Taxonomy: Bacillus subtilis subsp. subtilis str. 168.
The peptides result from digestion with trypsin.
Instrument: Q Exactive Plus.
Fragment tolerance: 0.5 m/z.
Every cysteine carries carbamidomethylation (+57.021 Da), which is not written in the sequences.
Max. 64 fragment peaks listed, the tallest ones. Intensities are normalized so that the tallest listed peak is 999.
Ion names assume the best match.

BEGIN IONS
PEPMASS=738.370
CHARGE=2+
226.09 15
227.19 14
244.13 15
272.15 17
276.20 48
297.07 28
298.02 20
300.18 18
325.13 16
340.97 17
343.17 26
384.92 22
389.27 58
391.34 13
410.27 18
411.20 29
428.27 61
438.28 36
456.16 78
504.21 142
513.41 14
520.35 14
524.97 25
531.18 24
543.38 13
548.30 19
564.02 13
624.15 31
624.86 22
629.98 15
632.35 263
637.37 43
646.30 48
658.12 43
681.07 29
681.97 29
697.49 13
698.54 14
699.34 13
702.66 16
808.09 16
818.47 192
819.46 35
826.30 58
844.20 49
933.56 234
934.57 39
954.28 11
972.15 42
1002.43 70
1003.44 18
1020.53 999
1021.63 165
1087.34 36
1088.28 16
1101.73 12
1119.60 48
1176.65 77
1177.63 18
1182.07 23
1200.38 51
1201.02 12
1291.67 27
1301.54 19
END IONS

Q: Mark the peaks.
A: 276.20 y2 +TR, 389.27 y3 +I, 504.21 y4 +D, 632.35 y5 +Q, 818.47 y7 +SV, 933.56 y8 +D, 1020.53 y9 +S, 1119.60 y10 +V, 1176.65 y11 +G, 1291.67 y12 +D, 646.30 y12 2+, 681.97 y13 2+ +A, 456.16 b5, 658.12 b7 +SD, 1087.34 b11, 1002.43 y9-H2O, 438.28 b5-H2O, 826.30 b9-H2O, 428.27 a5, 819.46 y7 iso1, 934.57 y8 iso1, 1021.63 y9 iso1, 1088.28 b11 iso1, 1177.63 y11 iso1

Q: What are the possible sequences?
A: LADGVSDSVQDITR (confidence 99%)

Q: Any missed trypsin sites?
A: There are none.